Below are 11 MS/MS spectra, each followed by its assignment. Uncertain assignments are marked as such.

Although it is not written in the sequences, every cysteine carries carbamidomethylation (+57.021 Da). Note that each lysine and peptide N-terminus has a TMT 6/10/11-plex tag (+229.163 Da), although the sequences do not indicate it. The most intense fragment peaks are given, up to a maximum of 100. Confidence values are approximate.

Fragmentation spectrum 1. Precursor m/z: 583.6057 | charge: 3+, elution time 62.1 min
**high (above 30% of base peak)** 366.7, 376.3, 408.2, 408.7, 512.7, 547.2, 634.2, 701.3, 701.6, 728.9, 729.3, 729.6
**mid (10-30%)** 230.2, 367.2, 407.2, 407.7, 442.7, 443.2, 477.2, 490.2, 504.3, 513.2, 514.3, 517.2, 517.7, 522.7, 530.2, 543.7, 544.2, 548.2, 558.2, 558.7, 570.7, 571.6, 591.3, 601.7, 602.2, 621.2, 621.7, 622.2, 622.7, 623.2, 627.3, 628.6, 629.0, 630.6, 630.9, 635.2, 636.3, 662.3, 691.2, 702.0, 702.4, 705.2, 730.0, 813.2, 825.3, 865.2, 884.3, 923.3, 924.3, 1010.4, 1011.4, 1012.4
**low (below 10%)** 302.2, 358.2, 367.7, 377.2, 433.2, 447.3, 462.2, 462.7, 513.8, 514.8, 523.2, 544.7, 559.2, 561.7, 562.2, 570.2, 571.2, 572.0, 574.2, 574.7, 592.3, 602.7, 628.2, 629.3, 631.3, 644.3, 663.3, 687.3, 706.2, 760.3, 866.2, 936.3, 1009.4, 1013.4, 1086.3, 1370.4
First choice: GNPEWACASGPMSR
Confidence: 90%
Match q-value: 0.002; Protein: Semaphorin-4A (SEMA4A, Q9H3S1); Location: 541-554; Precursor neutral mass: 1747.795 Da; Order not fixed by the main ion series: G1-E4, P11-R14
Fragment ions: 433.2 [y8^2], 490.2 [y4], 522.7 [b7^2], 530.2 [y5-NH3], 547.2 [y5], 548.2 [y5 iso1], 558.2 [b8^2], 561.7 [y10^2], 601.7 [b9^2], 627.3 [b4], 628.2 [b4 iso1], 630.6 [b10^2], 634.2 [y6], 635.2 [y6 iso1], 687.3 [y7-H2O], 705.2 [y7], 706.2 [y7 iso1], 813.2 [b5], 865.2 [y8], 866.2 [y8 iso1], 884.3 [b6], 936.3 [y9]

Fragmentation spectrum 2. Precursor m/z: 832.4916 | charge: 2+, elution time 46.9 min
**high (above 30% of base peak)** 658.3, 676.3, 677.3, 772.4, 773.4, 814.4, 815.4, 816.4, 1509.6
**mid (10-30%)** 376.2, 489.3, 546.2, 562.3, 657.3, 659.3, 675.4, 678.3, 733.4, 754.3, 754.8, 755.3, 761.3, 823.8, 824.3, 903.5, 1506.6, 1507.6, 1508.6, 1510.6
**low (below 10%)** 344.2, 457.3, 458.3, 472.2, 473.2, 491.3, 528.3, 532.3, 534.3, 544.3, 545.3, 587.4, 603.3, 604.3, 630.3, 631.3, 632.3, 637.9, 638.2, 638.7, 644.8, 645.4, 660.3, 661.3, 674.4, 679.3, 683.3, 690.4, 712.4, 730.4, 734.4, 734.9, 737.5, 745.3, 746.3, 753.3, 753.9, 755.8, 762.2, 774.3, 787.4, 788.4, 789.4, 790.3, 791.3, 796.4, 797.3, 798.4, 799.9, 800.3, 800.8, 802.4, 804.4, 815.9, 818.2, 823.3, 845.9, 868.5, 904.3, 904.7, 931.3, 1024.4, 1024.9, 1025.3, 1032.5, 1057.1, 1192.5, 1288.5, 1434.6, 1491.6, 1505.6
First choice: NQCEGIKK
Confidence: 90%
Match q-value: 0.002; Precursor neutral mass: 1662.969 Da; Order not fixed by the main ion series: none
Fragment ions: 344.2 [b1], 376.2 [y1], 472.2 [b2], 604.3 [a3], 661.3 [y7^2], 733.4 [y2], 734.4 [y2 iso1], 761.3 [b4], 762.2 [b4 iso1], 800.3 [b5-H2O], 818.2 [b5], 903.5 [y4], 904.3 [y4 iso1], 931.3 [b6], 1032.5 [y5], 1192.5 [y6], 1288.5 [b7]

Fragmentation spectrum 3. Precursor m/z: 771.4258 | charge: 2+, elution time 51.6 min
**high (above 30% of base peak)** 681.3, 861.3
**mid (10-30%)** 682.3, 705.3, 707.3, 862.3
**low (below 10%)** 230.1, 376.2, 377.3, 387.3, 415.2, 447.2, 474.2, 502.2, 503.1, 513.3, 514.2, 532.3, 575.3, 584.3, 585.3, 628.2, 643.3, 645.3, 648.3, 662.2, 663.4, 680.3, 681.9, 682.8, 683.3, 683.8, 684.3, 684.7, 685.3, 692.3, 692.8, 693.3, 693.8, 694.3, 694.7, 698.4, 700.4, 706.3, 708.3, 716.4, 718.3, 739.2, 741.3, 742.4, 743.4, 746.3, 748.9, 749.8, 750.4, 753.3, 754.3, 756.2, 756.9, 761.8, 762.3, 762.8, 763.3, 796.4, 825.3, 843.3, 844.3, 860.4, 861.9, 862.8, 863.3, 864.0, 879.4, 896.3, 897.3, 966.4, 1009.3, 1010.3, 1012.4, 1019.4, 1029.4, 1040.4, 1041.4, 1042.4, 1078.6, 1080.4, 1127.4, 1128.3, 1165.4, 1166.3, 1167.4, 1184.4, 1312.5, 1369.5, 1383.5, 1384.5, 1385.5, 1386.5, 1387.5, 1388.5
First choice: GQSPFDPAHK
Confidence: 99%
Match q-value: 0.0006; Protein: Semaphorin-4A (SEMA4A, Q9H3S1); Location: 174-183; Precursor neutral mass: 1540.837 Da; Order not fixed by the main ion series: G1-Q2, P4-F5
Fragment ions: 376.2 [y1], 377.3 [y1 iso1], 415.2 [b2], 474.2 [a3], 502.2 [b3], 503.1 [b3 iso1], 513.3 [y2], 514.2 [y2 iso1], 584.3 [y3], 663.4 [y4-H2O], 681.3 [y4], 746.3 [b5], 861.3 [b6], 1029.4 [b8]

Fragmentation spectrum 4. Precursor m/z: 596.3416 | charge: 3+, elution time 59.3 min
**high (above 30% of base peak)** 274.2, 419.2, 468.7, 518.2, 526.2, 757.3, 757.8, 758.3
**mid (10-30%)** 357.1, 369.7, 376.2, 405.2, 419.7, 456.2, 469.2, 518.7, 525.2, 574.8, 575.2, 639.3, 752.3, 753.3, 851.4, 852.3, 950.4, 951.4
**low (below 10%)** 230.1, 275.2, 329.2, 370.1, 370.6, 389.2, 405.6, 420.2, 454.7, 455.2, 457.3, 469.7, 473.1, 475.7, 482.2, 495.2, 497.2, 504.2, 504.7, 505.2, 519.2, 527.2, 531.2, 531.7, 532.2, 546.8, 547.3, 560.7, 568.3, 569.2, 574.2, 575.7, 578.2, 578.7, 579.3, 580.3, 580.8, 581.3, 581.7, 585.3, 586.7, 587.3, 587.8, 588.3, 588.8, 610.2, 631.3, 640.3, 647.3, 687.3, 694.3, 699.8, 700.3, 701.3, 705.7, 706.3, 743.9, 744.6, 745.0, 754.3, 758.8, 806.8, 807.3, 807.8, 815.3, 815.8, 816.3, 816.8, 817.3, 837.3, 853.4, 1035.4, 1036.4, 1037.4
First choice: AGHDQVVVLLHDVR
Confidence: 99%
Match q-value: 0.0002; Protein: Cytochrome b-245 chaperone 1 (CYBC1, Q9BQA9); Location: 95-108; Precursor neutral mass: 1786.003 Da; Order not fixed by the main ion series: G2-H3, V13-R14
Fragment ions: 274.2 [y2], 369.7 [b5^2], 389.2 [y3], 419.2 [b6^2], 468.7 [b7^2], 475.7 [y8^2], 495.2 [b3], 518.2 [b8^2], 525.2 [y9^2], 526.2 [y4], 527.2 [y4 iso1], 574.8 [b9^2], 610.2 [b4], 631.3 [b10^2], 639.3 [y5], 640.3 [y5 iso1], 743.9 [y13^2], 752.3 [y6], 753.3 [y6 iso1], 757.3 [b12^2], 837.3 [b6], 851.4 [y7], 852.3 [y7 iso1], 950.4 [y8], 951.4 [y8 iso1]

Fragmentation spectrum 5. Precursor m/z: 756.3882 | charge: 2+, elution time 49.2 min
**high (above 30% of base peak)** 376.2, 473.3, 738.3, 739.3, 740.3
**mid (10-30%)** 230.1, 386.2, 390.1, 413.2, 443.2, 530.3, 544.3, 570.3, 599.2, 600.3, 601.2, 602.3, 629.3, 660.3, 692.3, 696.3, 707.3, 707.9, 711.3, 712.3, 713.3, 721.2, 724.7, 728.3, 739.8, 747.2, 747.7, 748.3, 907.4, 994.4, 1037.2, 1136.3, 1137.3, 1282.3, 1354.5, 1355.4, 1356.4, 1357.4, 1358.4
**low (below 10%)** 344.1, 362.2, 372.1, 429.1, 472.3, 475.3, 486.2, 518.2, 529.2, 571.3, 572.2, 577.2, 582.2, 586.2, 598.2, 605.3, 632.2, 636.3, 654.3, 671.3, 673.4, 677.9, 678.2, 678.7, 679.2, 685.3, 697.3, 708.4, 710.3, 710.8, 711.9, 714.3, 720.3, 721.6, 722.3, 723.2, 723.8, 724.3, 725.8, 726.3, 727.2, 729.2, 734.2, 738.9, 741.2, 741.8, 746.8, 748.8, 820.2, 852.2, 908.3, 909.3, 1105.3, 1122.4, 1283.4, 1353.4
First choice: CQSSCGQVK
Confidence: 99%
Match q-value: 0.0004; Precursor neutral mass: 1510.762 Da; Order not fixed by the main ion series: none
Fragment ions: 362.2 [a1], 376.2 [y1], 390.1 [b1], 475.3 [y2], 518.2 [b2], 577.2 [a3], 605.3 [b3], 660.3 [y4], 692.3 [b4], 747.2 [precursor-H2O^2], 852.2 [b5], 907.4 [y6], 908.3 [y6 iso1], 909.3 [b6], 994.4 [y7], 1037.2 [b7], 1122.4 [y8], 1136.3 [b8], 1137.3 [b8 iso1]

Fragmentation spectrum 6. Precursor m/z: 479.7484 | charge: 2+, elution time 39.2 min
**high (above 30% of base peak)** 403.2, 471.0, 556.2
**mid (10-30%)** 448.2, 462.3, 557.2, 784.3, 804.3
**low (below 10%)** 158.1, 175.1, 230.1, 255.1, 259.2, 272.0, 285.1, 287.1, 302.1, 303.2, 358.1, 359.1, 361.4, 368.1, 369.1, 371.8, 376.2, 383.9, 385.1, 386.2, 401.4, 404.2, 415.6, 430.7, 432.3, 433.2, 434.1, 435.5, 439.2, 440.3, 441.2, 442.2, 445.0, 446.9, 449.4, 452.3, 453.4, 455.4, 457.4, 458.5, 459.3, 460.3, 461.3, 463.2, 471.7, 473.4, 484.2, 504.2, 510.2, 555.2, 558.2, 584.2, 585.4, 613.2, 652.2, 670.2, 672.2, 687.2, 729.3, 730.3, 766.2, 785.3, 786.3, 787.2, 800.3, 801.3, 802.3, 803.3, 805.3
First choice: GPGDGGNR
Confidence: 99%
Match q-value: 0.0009; Protein: Eukaryotic translation initiation factor 4B (EIF4B, P23588); Location: 546-553; Precursor neutral mass: 957.482 Da; Order not fixed by the main ion series: P2-G3
Fragment ions: 175.1 [y1], 287.1 [b1], 386.2 [y4-NH3], 403.2 [y4], 404.2 [y4 iso1], 441.2 [b3], 471.0 [precursor-H2O^2], 556.2 [b4], 613.2 [b5], 670.2 [b6], 672.2 [y7], 784.3 [b7], 785.3 [b7 iso1]

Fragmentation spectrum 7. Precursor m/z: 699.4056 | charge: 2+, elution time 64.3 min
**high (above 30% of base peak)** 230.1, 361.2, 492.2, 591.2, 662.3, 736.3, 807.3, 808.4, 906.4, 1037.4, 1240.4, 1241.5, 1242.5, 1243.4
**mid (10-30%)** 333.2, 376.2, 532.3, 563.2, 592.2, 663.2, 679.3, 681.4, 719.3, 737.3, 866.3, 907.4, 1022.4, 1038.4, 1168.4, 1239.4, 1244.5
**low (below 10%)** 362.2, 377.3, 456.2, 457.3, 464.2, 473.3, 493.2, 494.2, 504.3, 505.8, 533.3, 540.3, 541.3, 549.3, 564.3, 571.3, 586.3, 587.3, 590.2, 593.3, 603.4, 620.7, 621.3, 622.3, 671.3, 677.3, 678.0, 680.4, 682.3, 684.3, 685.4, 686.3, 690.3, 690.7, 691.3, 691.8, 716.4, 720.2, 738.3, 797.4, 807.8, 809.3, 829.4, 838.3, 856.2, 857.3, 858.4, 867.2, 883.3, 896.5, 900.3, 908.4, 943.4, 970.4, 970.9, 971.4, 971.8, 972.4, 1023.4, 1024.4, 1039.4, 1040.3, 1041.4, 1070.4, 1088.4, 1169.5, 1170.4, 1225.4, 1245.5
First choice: IFTQSSEK
Confidence: 35%
Competing matches: none of these [65%]
Precursor neutral mass: 1396.797 Da
Fragment ions: 376.2 [y1], 377.3 [y1 iso1], 563.2 [a3], 591.2 [b3], 592.2 [y3], 593.3 [y3 iso1], 662.3 [y4-NH3], 663.2 [y4-NH3 iso1], 679.3 [y4], 680.4 [y4 iso1], 719.3 [b4], 720.2 [b4 iso1], 807.3 [y5], 1022.4 [b7], 1023.4 [b7 iso1]

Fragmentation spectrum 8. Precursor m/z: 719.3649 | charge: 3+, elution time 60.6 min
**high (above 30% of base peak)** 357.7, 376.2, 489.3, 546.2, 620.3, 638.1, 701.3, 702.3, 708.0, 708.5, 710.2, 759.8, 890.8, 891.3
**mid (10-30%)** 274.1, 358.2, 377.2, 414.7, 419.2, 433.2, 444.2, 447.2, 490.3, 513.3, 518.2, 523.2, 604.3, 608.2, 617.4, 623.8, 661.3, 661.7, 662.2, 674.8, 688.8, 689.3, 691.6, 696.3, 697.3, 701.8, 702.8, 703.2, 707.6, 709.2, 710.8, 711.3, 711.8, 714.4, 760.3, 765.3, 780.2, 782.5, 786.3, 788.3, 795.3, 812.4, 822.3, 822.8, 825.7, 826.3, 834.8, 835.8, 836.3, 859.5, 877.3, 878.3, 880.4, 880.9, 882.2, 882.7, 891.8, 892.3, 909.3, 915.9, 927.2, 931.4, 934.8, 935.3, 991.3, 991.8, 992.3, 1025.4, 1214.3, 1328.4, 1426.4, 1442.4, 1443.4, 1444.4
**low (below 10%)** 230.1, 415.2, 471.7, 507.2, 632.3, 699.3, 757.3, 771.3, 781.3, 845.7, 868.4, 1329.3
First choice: not identified
Precursor neutral mass: 2155.073 Da

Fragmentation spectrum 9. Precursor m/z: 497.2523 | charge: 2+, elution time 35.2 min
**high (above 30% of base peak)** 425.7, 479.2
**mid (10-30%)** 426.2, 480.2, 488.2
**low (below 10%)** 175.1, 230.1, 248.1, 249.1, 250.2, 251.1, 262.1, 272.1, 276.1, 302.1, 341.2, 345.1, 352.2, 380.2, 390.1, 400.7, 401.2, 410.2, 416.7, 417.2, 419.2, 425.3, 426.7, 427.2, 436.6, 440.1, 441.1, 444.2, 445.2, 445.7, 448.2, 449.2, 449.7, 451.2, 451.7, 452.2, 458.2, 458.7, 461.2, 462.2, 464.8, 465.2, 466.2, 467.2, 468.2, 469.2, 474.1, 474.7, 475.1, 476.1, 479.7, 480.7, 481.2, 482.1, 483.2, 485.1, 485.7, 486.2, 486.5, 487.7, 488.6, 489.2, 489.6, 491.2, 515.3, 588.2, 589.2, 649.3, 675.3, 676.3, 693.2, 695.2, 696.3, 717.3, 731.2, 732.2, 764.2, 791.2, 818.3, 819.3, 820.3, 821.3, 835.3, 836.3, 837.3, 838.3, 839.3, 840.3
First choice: DAMGNTR
Confidence: 30%
Competing matches: AGMDASGR [10%]; none of these [60%]
Precursor neutral mass: 992.490 Da
Fragment ions (top candidate): 175.1 [y1], 345.1 [b1], 488.2 [precursor-H2O^2], 819.3 [b6], 820.3 [b6 iso1]

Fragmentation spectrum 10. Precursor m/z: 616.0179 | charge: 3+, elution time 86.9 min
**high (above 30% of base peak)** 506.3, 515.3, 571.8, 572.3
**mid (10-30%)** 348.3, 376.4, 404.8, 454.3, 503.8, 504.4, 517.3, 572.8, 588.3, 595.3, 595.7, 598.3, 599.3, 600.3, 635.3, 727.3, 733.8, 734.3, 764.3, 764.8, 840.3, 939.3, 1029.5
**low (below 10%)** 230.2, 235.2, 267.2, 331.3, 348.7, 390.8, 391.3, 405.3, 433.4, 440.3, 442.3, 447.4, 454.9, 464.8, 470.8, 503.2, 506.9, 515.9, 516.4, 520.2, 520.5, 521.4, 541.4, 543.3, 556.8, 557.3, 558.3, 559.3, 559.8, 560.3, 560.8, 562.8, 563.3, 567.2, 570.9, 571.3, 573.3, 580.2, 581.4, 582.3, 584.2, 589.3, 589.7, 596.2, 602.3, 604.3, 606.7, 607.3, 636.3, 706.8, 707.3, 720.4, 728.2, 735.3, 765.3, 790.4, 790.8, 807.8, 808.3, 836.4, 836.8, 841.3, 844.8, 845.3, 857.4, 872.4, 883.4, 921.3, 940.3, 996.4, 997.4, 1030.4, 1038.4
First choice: no peptide assigned
Precursor neutral mass: 1845.032 Da

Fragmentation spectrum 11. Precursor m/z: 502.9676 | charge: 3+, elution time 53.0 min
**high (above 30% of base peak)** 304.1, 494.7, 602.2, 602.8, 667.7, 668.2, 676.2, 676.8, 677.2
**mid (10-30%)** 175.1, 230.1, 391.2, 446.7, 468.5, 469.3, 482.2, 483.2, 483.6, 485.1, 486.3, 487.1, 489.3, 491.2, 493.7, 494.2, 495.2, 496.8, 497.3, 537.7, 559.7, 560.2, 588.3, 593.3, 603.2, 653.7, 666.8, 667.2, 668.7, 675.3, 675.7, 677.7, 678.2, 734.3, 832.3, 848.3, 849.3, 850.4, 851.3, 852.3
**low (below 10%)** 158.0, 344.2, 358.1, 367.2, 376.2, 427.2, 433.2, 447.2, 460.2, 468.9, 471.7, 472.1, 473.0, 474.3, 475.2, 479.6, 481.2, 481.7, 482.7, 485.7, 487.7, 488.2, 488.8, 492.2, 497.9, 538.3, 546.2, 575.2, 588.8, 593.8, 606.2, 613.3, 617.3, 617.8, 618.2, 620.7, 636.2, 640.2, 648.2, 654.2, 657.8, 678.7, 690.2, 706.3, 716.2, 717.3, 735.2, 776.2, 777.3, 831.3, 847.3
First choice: none found
Precursor neutral mass: 1505.881 Da

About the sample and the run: Species in the dataset: Homo sapiens and Bos taurus. The study maps C-terminal cyclic imide post-translational modifications in proteins and tests whether the E3 ligase adaptor cereblon recognises them as degrons. Proteomes of tissues (red blood cells, bovine lens) and human cell lines were profiled by TMT-labelled quantitative proteomics to see how cereblon regulates these modifications globally. Protease for the digest: trypsin. MS/MS on Orbitrap Fusion Lumos, fragmentation by CID. MS2 resolution: low (0.5 m/z tolerance).